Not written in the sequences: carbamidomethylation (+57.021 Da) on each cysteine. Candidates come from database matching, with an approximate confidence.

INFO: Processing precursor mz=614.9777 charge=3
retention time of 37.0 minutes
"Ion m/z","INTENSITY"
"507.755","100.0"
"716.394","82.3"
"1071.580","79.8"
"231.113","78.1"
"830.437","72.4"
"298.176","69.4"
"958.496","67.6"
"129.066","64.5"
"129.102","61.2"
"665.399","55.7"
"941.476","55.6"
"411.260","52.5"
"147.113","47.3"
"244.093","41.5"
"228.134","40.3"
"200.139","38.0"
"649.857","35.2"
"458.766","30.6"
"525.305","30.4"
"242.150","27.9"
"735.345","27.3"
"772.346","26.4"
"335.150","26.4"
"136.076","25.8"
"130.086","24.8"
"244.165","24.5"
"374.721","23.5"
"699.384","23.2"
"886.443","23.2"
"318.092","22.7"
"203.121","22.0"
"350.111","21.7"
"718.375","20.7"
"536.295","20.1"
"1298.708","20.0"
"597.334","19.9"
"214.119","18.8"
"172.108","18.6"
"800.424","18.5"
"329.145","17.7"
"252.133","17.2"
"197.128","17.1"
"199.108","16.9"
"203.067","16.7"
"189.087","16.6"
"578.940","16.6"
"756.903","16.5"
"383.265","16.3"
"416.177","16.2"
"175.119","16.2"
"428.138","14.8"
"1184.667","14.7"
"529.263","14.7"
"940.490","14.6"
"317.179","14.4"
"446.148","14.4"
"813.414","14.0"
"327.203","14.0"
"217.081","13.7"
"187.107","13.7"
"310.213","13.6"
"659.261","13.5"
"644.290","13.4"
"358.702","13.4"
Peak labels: b2 (129.066), y1-H2O (129.102), y1-NH3 (130.086), y1 (147.113), int NI-CO (200.139), int DS (203.067), int VN (214.119), int NI (228.134), int IQ (242.150), b3 (244.093), int DSD (318.092), int VNI (327.203), int DVN (329.145), y6++ (358.702), int SDVN (416.177), b5-H2O (428.138), b5 (446.148), y9++ (536.295), y11++ (649.857), b7 (659.261), y12++ (699.384), y6 (716.394), y13++ (756.903), b8 (772.346), y14++ (800.424), y7-NH3 (813.414), y7 (830.437), y16++ (886.443), y8-H2O (940.490), y8-NH3 (941.476), y8 (958.496), y9 (1071.580), y10 (1184.667), y11 (1298.708)
Best hit: AGDSDVNIIQNPNETKK (prob. 0.99)
Elemental formula: C76H127N23O30
Theoretical neutral mass: 1841.9119 Da
Share of listed intensity explained: 56%
Bonds covered: 12 of 16
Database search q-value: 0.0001
Protein match: Ankyrin repeat protein 1 (GL50803_005188, A8B595)
Precursor neutral mass: 1841.911 Da
Order taken from the database: P12-K16

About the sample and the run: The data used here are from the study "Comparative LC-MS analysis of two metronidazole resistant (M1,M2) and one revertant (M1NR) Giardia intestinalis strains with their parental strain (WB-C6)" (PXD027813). The biological material was derived from Giardia lamblia ATCC 50803. Conditions of this sample: material: trophozoite cells; medium: TYI-S-33; strain: WB-C6; genotype: parental, metronidazole sensitive. Proteolytic enzyme: trypsin. Precursors were fragmented using HCD; instrument: Q Exactive Plus.